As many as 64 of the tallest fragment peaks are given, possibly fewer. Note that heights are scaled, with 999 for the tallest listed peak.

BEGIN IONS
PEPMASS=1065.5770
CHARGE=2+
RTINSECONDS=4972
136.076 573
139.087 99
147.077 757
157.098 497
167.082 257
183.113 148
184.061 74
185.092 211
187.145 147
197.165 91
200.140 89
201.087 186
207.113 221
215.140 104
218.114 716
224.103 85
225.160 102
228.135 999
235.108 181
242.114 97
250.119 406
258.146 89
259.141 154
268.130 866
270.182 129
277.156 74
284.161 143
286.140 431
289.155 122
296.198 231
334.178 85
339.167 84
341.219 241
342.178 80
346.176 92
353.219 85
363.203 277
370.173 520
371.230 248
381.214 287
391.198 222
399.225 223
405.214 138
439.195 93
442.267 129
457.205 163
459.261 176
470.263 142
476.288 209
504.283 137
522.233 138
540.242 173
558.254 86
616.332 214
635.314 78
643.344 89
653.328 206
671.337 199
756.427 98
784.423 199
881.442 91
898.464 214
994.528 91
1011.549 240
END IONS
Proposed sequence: GVAYLPSGQSTLLNLPSTIAQ (70%)
Measured neutral mass: 2129.139 Da
Interpreted peaks:
228.135	b(3)
268.130	internal-PST-H2O
147.077	y(1)
218.114	y(2)
136.076	imm(Y)
370.173	internal-PSGQ
157.098	b(2)
286.140	internal-PST
363.203	a(4)
341.219	internal-LLN
399.225	internal-LPST
391.198	b(4)
616.332	y(6)
476.288	a(5)
201.087	y(2)-NH3
457.205	internal-PSGQS
470.263	internal-PSTIA
504.283	b(5)
442.267	internal-TLLN
139.087	b(2)-H2O
242.114	internal-PSG
200.140	a(3)
558.254	internal-PSGQST
334.178	internal-VAY
224.103	internal-PSG-H2O

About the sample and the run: In terms of species, the sample is from Drosophila melanogaster. Conditions of this sample: extract: iPOND streptavidin pull-down of EdU-labelled nascent chromatin; multiplexed conditions: EdU pulse and thymidine chase replicates. Digest: trypsin. Fragmentation used: HCD.